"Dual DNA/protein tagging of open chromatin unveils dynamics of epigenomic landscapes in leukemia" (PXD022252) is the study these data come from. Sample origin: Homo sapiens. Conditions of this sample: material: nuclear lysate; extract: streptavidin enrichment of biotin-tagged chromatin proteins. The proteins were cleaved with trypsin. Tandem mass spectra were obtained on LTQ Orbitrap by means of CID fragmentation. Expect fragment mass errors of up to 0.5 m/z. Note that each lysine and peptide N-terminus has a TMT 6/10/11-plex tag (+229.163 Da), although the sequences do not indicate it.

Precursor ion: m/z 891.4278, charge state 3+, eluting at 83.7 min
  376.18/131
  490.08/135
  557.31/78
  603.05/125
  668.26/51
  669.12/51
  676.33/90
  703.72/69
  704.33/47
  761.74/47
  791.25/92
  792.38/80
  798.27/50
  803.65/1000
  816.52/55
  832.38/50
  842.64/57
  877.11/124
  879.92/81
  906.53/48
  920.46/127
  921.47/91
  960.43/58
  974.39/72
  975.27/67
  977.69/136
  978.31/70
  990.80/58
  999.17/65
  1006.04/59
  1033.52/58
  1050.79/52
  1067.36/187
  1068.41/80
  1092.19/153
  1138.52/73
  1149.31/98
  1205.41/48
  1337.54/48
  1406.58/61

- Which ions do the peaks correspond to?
  376.18 y1; 490.08 y2; 557.31 b3; 603.05 b9++; 668.26 b10++; 676.33 y3; 703.72 b11++; 791.25 y4; 803.65 b13++; 832.38 b6; 877.11 b14++; 920.46 y5; 921.47 y5 13C; 960.43 b7; 999.17 b16++; 1067.36 y6; 1068.41 y6 13C; 1092.19 b17++; 1138.52 y7; 1149.31 b18++; 1337.54 y9; 1406.58 b11

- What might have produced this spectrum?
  {"DVLGM(+15.99)AQDEMAQAFEDWNK": "95%"}

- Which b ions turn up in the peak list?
  b3, b6, b7, b9, b10, b11, b13, b14, b16, b17 and b18.

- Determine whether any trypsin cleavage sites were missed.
  Count: 0.

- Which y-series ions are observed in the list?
  y1, y2, y3, y4, y5, y6, y7 and y9.